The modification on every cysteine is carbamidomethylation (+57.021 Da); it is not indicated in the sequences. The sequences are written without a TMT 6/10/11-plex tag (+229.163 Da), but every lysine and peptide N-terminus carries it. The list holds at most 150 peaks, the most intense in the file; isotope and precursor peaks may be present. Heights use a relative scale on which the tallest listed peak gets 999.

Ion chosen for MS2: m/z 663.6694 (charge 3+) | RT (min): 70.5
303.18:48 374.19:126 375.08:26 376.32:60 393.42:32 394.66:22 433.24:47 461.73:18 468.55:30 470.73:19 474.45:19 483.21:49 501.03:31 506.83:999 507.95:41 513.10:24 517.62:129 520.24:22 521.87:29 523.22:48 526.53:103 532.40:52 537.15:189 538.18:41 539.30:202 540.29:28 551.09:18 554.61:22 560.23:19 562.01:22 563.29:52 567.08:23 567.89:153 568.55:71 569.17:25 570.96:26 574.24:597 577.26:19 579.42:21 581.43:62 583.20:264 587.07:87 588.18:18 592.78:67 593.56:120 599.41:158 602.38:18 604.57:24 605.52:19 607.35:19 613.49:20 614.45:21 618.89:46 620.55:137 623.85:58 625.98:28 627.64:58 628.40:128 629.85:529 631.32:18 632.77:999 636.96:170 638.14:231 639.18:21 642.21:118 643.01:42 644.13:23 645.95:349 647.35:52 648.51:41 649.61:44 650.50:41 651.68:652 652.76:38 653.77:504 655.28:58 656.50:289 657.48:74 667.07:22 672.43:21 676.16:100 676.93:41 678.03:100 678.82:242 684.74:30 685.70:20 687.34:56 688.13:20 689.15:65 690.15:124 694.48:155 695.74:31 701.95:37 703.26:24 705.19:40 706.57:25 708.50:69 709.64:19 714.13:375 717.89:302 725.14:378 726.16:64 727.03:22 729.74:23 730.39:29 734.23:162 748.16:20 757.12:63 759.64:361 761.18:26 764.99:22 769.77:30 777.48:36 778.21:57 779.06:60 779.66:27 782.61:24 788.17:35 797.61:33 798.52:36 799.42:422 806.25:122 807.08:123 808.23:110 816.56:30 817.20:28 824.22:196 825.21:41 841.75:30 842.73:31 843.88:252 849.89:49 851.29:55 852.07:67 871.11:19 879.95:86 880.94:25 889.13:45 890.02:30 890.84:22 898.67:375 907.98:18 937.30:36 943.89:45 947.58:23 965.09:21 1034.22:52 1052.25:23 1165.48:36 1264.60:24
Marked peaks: 374.19: y3+; 537.15: y4+; 638.14: y5+; 725.14: y6+; 824.22: y7+; 807.08: y14++; 1052.25: b7+; 526.53: b7++; 1165.48: b8+; 583.20: b8++; 632.77: b9++; 676.16: b10++; 843.88: b13++; 690.15: b4-H2O+; 517.62: b7-H2O++; 574.24: b8-H2O++; 717.89: b11-H2O++; 799.42: b12-H2O++; 898.67: b14-H2O++; 375.08: y3+ isotope; 538.18: y4+ isotope; 639.18: y5+ isotope; 726.16: y6+ isotope; 825.21: y7+ isotope
Top candidate: FAMEQESLVSTYAQR
Match confidence: confident, 99%
Modified residues: only the fixed ones; Monoisotopic mass: 1987.9876 Da; Precursor error: -0.6 ppm; Intensity explained: 34%; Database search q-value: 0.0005; Neutral mass: 1987.986 Da; Residues whose order the peaks leave open: A2-S7, Q14-R15

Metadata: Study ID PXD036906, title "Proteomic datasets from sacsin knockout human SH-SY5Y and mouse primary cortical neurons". The analysed material came from Mus musculus. Peptides were produced with trypsin as the protease. Fragmented using CID. Expect fragment mass errors of up to 0.5 m/z.